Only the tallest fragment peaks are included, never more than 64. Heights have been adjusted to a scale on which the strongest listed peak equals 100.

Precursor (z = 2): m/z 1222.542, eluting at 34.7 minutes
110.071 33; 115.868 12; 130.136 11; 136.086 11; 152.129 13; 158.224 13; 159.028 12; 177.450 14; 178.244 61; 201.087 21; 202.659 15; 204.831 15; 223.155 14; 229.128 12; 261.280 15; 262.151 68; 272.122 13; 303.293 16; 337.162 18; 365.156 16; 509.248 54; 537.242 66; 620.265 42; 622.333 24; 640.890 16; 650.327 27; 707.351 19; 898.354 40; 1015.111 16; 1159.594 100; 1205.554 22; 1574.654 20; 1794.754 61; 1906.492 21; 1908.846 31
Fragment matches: 262.151 y2 +SR, 620.265 y5 +END, 898.354 y7 +YD, 1794.754 y15, 201.087 b2 +AE, 272.122 b3 +A, 537.242 b5 +QH, 650.327 b6 +I, 707.351 b7 +G, 509.248 a5, 622.333 a6, 337.162 internal AQH, 110.071 H immonium
Interpretation: AEAQHIGYNSNFTIYDENDSR (probable)
PTMs: none
Calculated monoisotopic mass: 2443.0676 Da
Cleavages seen: 8 of 20
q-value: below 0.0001
Precursor neutral mass: 2443.069 Da
Residues whose order the peaks leave open: A1-E2, Q4-H5, Y8-I14, Y15-D16, E17-D19, S20-R21

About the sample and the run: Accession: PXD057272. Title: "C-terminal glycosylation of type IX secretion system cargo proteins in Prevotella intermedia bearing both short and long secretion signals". The sample was taken from Prevotella intermedia ATCC 25611 = DSM 20706. Recorded for this sample: strain: ATCC 25611; medium: brain-heart infusion and tryptic soy broth with hemin, vitamin K and cysteine; time: 24 h growth. Protease for the digest: trypsin. MS/MS acquired on Orbitrap Fusion Lumos.